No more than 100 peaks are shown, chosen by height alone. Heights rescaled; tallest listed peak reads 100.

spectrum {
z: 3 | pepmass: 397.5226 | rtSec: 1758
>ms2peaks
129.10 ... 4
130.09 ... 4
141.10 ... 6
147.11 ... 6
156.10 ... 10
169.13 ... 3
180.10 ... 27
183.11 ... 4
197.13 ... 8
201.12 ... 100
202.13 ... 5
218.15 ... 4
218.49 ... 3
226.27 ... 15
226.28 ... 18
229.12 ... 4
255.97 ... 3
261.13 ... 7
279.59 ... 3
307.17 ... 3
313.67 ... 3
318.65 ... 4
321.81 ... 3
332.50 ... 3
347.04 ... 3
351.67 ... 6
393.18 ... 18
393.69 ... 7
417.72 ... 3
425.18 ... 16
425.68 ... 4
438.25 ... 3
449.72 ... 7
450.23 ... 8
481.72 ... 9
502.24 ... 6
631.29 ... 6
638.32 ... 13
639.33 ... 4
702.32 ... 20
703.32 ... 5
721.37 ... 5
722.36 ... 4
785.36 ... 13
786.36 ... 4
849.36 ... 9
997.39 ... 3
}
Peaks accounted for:
ion	m/z
a2+	201.12
y6+	702.32
y7-CH4SO++	393.18
y7++	425.18
y7-CH4SO+	785.36
y6-CH4SO+	638.32
y8++	481.72
y7+	849.36
y8-CH4SO++ iso1	450.23
y8-CH4SO++	449.72
internal IM[+15.9949]	261.13
y7-CH4SO++ iso1	393.69
y5+	631.29
y6++	351.67
y4+	502.24
y1+	147.11
a2+ iso1	202.13
y6+ iso1	703.32
y6-CH4SO+ iso1	639.33
y2+	218.15
y1-H2O+	129.10
b2+	229.12
y1-NH3+	130.09
y7-CH4SO+ iso1	786.36
y7++ iso1	425.68
y4-CH4SO+	438.25
Candidates, best first:
- DIIM[+15.9949]AEHM[+15.9949]AK	firm
Formula: C49H83N13O17S2 | Calculated mass: 1189.5471 Da | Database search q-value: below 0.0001 | Measured neutral mass: 1189.546 Da | Order not shown by the fragments: D1-I2, H7-M8

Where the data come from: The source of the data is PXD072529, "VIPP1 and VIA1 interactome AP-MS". Species listed for the study: Synechocystis sp. PCC 6803 and Chlamydomonas reinhardtii. Sample conditions: extract: co-immunoprecipitation eluate, in-gel trypsin digest. Cleaved with trypsin. Fragmentation method: HCD.